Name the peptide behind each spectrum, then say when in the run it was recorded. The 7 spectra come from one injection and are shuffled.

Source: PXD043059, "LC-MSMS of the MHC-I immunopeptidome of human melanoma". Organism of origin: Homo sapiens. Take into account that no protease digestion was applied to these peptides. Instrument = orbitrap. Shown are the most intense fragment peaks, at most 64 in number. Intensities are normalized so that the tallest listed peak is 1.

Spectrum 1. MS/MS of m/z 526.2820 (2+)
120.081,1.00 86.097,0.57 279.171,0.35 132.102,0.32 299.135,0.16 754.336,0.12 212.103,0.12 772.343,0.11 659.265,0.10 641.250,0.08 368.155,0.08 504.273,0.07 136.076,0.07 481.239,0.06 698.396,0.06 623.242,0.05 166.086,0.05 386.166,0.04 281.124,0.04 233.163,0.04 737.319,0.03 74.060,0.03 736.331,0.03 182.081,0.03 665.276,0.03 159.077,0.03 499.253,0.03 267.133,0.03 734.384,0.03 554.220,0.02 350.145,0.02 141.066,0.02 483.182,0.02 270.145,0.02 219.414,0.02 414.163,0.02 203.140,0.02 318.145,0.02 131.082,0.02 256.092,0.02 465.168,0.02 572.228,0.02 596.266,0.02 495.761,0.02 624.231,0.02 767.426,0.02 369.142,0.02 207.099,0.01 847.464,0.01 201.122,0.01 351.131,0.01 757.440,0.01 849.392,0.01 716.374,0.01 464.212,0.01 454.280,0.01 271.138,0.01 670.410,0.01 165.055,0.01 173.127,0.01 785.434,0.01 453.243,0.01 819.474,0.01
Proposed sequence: SPRIPFSTF
Match probability: 90%
Runners-up: nothing close
Ion assignments: immonium T = 74.060; immonium L/I = 86.097; immonium F = 120.081; y1 = 166.086; y2 = 267.133; b4 = 454.280; b6 = 698.396; b7 = 785.434
Retention time: 85.9 min

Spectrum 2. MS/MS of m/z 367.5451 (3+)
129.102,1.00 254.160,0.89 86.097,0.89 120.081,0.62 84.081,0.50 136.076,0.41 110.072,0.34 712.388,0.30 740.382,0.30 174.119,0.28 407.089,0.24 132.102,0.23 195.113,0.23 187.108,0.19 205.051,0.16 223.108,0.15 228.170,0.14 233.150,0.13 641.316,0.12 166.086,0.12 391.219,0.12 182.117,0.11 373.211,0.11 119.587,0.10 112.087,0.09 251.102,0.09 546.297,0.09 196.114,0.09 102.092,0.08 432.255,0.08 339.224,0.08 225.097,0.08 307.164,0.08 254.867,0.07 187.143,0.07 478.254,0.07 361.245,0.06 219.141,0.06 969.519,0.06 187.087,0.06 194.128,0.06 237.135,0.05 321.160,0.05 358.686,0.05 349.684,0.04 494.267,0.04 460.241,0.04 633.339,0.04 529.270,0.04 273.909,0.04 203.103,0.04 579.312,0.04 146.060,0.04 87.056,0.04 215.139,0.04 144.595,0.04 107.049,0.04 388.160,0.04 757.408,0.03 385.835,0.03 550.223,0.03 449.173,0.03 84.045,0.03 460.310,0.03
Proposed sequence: RPHSYVKTI
Match probability: 99%
Runners-up: nothing close
Ion assignments: immonium K-NH3 = 84.081; immonium L/I = 86.097; immonium H = 110.072; immonium R-NH3 = 112.087; y1 = 132.102; immonium Y = 136.076; b3-H2O++ = 187.108; b3++ = 196.114; y2-H2O = 215.139; internal SY-CO = 223.108; internal HS = 225.097; internal VK = 228.170; y2 = 233.150; b2-NH3 = 237.135; internal SY = 251.102; b2 = 254.160; b5++ = 321.160; y3 = 361.245; b3-H2O = 373.211; internal HSY = 388.160; b3 = 391.219; b4-H2O = 460.241; y4 = 460.310; b4 = 478.254; b5 = 641.316; a6 = 712.388; b6 = 740.382; b8 = 969.519
Retention time: 30.1 min

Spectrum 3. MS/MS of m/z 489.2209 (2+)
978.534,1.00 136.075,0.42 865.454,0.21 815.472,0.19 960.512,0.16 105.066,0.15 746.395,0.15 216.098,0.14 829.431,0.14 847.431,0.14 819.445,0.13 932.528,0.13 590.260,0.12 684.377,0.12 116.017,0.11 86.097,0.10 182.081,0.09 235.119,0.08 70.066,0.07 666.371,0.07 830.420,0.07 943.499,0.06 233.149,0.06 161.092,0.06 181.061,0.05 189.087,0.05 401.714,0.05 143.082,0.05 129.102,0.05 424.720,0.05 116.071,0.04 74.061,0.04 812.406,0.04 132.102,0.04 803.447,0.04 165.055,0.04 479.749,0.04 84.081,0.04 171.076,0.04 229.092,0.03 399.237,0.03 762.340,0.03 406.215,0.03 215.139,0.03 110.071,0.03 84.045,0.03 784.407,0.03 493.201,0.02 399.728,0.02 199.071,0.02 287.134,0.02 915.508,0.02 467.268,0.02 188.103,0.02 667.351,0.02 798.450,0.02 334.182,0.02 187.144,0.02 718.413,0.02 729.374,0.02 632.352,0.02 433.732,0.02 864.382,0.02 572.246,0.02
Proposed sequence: SQATPHSSY
Match probability: 99%
Runners-up: nothing close
Ion assignments: immonium P = 70.066; immonium T = 74.061; immonium Q-NH3 = 84.045; immonium H = 110.071; immonium Y = 136.075; y1 = 182.081; a2 = 188.103; b2-NH3 = 199.071; b2 = 216.098; b3 = 287.134; y4 = 493.201; y5-H2O = 572.246; y5 = 590.260; y7 = 762.340
Retention time: 25.1 min

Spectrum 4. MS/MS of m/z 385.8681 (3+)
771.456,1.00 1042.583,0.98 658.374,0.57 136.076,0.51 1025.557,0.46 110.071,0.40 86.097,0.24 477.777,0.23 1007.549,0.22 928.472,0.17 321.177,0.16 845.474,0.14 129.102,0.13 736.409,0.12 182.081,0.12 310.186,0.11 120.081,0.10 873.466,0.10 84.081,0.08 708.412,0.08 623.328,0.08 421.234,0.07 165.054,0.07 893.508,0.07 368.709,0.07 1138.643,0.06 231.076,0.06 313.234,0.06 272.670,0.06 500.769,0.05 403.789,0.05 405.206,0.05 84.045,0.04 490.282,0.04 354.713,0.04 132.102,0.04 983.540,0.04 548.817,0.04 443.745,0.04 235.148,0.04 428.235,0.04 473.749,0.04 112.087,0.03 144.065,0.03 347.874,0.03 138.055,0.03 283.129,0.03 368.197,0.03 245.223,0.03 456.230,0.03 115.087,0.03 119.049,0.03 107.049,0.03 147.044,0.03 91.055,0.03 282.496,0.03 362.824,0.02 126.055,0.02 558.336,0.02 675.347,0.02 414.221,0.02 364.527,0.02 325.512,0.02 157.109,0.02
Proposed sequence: HSERLIHTY
Match probability: 98%
Runners-up: nothing close
Ion assignments: immonium E-H2O = 84.045; immonium L/I = 86.097; immonium H = 110.071; immonium R-NH3 = 112.087; immonium Y = 136.076; y1 = 182.081; y2 = 283.129; b6++ = 368.709; b7-H2O++ = 428.235; y8-H2O++ = 500.769; b5 = 623.328; a6 = 708.412; b6 = 736.409; a7 = 845.474; b7 = 873.466
Retention time: 34.5 min

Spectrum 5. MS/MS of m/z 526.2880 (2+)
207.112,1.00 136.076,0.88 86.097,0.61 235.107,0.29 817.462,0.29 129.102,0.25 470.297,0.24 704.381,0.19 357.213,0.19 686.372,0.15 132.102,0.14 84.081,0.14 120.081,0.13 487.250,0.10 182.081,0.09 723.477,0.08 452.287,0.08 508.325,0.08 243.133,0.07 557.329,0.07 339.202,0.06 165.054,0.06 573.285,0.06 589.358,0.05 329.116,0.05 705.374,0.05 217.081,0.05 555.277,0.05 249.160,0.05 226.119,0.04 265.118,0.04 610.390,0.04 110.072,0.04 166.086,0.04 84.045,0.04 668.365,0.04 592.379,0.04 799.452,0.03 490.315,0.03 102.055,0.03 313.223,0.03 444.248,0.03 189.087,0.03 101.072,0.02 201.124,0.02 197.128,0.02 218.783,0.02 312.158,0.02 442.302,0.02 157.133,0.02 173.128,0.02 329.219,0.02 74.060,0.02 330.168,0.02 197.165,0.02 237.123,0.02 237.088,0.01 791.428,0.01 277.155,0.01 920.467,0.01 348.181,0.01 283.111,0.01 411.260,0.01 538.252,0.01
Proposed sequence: AYLDKISEL
Match probability: 99%
Runners-up: nothing close
Ion assignments: immonium E-H2O = 84.045; immonium K-NH3 = 84.081; immonium L/I = 86.097; immonium E = 102.055; y1 = 132.102; immonium Y = 136.076; internal IS-CO = 173.128; internal SE-CO = 189.087; internal IS = 201.124; a2 = 207.112; internal SE = 217.081; b2 = 235.107; y2-H2O = 243.133; internal YL-CO = 249.160; internal YL = 277.155; internal KIS = 329.219; y3-H2O = 330.168; y3 = 348.181; internal LDK = 357.213; internal LDKI = 470.297; y5 = 589.358; y6-H2O = 686.372; y6 = 704.381; b7 = 791.428; y7-H2O = 799.452; y7 = 817.462; b8 = 920.467
Retention time: 76.9 min

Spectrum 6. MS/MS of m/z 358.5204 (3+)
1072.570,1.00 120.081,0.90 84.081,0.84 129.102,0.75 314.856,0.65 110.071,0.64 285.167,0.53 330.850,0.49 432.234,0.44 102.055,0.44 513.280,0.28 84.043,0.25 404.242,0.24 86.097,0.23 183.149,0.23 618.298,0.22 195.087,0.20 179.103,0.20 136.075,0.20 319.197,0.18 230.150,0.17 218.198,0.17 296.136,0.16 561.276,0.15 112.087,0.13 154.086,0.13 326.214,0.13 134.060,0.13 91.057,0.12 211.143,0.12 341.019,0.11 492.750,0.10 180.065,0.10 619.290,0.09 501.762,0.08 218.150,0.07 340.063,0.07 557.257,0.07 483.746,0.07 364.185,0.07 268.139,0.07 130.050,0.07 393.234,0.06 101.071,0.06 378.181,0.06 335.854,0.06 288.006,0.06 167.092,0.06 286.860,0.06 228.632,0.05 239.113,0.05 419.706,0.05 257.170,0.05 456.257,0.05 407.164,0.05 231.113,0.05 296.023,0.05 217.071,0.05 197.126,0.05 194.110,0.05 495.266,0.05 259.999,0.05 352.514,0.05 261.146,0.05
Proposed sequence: RQFEGHTKA
Match probability: 99%
Runners-up: nothing close
Ion assignments: immonium K-NH3 = 84.081; immonium Q = 101.071; immonium E = 102.055; immonium H = 110.071; immonium R-NH3 = 112.087; immonium F = 120.081; y2 = 218.150; y4++ = 228.632; a2 = 257.170; b2-NH3 = 268.139; b2 = 285.167; internal GHT = 296.136; y3 = 319.197; parent-H2O+++ = 352.514; b6++ = 378.181; a3 = 404.242; b7-H2O++ = 419.706; b3 = 432.234; y4 = 456.257; b8-H2O++ = 483.746; b8++ = 492.750; y5-H2O = 495.266; y5 = 513.280; b4 = 561.276; b5 = 618.298
Retention time: 15.7 min

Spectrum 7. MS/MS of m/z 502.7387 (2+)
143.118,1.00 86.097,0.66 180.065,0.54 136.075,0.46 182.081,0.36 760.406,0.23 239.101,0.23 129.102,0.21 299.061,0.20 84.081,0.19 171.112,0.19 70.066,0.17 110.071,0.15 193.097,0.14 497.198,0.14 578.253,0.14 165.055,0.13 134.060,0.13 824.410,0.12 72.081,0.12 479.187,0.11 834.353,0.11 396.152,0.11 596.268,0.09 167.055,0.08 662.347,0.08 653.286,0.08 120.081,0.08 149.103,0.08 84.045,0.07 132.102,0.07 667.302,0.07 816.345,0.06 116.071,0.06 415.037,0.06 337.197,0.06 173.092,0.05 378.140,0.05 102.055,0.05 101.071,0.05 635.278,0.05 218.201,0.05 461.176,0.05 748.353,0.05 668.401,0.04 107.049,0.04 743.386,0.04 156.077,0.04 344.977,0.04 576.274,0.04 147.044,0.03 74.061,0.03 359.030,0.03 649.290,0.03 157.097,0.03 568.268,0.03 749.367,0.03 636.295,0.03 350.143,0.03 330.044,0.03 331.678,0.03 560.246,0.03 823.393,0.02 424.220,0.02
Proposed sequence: GIEEHTVGY
Match probability: 99%
Runners-up: nothing close
Ion assignments: immonium V = 72.081; immonium T = 74.061; immonium E-H2O = 84.045; immonium L/I = 86.097; immonium E = 102.055; immonium H = 110.071; internal VG-CO = 129.102; immonium Y = 136.075; a2 = 143.118; internal VG = 157.097; b2 = 171.112; y1 = 182.081; y2 = 239.101; internal EEH-H2O = 378.140; internal EEH = 396.152; internal EEHT = 497.198; y5 = 576.274; b6-H2O = 649.290; b6 = 667.302; b7-H2O = 748.353; y7-H2O = 816.345; b8 = 823.393; y7 = 834.353
Retention time: 47.2 min